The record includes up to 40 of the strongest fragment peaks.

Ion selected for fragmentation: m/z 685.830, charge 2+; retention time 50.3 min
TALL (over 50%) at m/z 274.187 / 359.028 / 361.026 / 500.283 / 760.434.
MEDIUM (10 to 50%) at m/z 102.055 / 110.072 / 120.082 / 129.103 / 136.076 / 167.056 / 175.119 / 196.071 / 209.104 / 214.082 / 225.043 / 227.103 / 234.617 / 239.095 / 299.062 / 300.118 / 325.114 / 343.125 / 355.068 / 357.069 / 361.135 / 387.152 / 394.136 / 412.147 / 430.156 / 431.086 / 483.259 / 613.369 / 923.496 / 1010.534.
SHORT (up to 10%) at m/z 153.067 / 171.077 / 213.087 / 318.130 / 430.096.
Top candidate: [+43.0058]-STESYFIPEVR, very high
Elemental formula: C61H91N15O21
Theoretical neutral mass: 1369.6514 Da
Cleavages seen: 7 of 10
Measured neutral mass: 1369.645 Da
Order not fixed by the main ion series: S1-E3, P8-E9
Assigned peaks: [(102.055, "imm(E)"), (120.082, "imm(F)"), (136.076, "imm(Y)"), (175.119, "y1"), (214.082, "b2-H2O"), (227.103, "PE internal"), (274.187, "y2"), (300.118, "TES-H2O internal"), (318.130, "TES internal"), (343.125, "b3-H2O"), (361.135, "b3"), (430.156, "b4-H2O"), (483.259, "y4-NH3"), (500.283, "y4"), (613.369, "y5"), (760.434, "y6"), (923.496, "y7"), (1010.534, "y8")]

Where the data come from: Sample species: Homo sapiens. The digesting enzyme was trypsin. Fragmented using HCD.